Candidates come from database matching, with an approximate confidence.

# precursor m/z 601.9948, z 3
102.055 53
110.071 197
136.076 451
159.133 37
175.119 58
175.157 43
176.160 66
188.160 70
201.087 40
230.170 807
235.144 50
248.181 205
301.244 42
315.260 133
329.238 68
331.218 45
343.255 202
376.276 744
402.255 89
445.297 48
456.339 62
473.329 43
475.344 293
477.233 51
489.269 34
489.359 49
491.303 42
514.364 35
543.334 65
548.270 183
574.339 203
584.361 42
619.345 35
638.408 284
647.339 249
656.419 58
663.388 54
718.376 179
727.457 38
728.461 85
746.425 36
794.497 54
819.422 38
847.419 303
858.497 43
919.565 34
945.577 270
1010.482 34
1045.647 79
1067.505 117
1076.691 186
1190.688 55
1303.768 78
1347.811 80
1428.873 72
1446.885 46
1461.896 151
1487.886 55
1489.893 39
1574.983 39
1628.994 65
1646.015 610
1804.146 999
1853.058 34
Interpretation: [+229.1629]-SC[+57.0215]AVAEYGVYVK[+229.1629] - 99%
Modifications: a TMT 6/10/11-plex tag on the N-terminus, carbamidomethylation on C2 and a TMT 6/10/11-plex tag on K12
Theoretical neutral mass: 1802.9643 Da
Bonds covered: 10 of 11
Order not fixed by the main ion series: S1-C2
Peak identities:
102.055 53 <immonium E>
110.071 197 <?>
136.076 451 <immonium Y>
159.133 37 <?>
175.119 58 <?>
175.157 43 <?>
176.160 66 <?>
188.160 70 <?>
201.087 40 <?>
230.170 807 <intact tag>
235.144 50 <?>
248.181 205 <?>
301.244 42 <?>
315.260 133 <?>
329.238 68 <?>
331.218 45 <?>
343.255 202 <?>
376.276 744 <y1>
402.255 89 <?>
445.297 48 <?>
456.339 62 <?>
473.329 43 <?>
475.344 293 <y2>
477.233 51 <b2>
489.269 34 <?>
489.359 49 <?>
491.303 42 <?>
514.364 35 <?>
543.334 65 <?>
548.270 183 <b3>
574.339 203 <?>
584.361 42 <?>
619.345 35 <a4>
638.408 284 <y3>
647.339 249 <b4>
656.419 58 <?>
663.388 54 <?>
718.376 179 <b5>
727.457 38 <?>
728.461 85 <?>
746.425 36 <?>
794.497 54 <y5>
819.422 38 <a6>
847.419 303 <b6>
858.497 43 <?>
919.565 34 <?>
945.577 270 <?>
1010.482 34 <b7>
1045.647 79 <?>
1067.505 117 <b8>
1076.691 186 <?>
1190.688 55 <?>
1303.768 78 <?>
1347.811 80 <?>
1428.873 72 <?>
1446.885 46 <?>
1461.896 151 <?>
1487.886 55 <?>
1489.893 39 <?>
1574.983 39 <?>
1628.994 65 <?>
1646.015 610 <?>
1804.146 999 <?>
1853.058 34 <?>

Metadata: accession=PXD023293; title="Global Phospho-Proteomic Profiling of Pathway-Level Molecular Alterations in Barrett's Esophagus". The sample is from Homo sapiens. Sample conditions: material: esophageal biopsy; multiplexed: Barrett's esophagus, paired adjacent normal and non-Barrett's control biopsies. Proteolysis was carried out with trypsin. These spectra were measured on Q Exactive HF-X. Fragment peaks have been charge-reduced to 1+ wherever their charge could be determined.